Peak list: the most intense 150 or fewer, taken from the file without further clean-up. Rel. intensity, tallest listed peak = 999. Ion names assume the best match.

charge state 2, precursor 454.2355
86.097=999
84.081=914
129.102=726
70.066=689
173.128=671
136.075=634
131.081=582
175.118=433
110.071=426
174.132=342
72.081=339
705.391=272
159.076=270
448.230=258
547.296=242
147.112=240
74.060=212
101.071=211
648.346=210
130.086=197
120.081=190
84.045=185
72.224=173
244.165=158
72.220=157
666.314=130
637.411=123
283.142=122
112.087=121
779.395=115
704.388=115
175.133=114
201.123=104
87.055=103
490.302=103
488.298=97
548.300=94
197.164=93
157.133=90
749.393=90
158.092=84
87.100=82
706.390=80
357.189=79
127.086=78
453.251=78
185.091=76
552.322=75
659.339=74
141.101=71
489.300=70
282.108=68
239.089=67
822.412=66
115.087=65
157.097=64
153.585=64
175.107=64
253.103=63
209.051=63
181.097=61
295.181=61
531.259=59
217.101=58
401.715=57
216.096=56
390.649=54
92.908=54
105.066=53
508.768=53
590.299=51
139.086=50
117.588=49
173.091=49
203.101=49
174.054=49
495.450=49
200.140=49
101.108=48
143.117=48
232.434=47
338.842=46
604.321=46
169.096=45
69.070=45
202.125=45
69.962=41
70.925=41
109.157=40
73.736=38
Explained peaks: imm V at 72.081; imm T at 74.060; imm L/I at 86.097; imm L/I isotope at 87.100; imm R-NH3 at 112.087; a2 at 131.081; y1-NH3 at 158.092; b2 at 159.076; y1 at 175.118; y7-H2O 2+ at 401.715; y3 at 448.230; y4 at 547.296; y4 isotope at 548.300; y5 at 648.346; y6 at 749.393
Proposed peptides: {"SATTVC[Carbamidomethyl]LR": "99%"}
Molecular formula: C36H66N12O13S | Explained intensity: 29% | Backbone bonds with an ion: 5 of 7 | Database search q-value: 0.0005 | From protein: histidine kinase (NITMOv2_2680, A0A0K2GEP9) | Protein's organism: Nitrospira moscoviensis | Order not fixed by the main ion series: S1-A2, C6-L7

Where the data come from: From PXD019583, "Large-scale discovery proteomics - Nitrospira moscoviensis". The sample originates from Nitrospira moscoviensis. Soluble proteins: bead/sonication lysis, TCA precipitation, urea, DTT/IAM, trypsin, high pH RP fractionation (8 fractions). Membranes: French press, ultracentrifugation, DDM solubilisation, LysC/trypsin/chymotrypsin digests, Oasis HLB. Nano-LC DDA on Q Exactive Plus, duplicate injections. Recorded for this sample: run type: fraction series; strain: M-1; genome: NZ_CP011801.1; material: cells; medium: NOB mineral salts medium with nitrite; setting: membrane bioreactor, steady state; extract: soluble protein fraction, high pH reversed-phase fractionated; fraction: high pH fraction 3. The digesting enzyme was trypsin.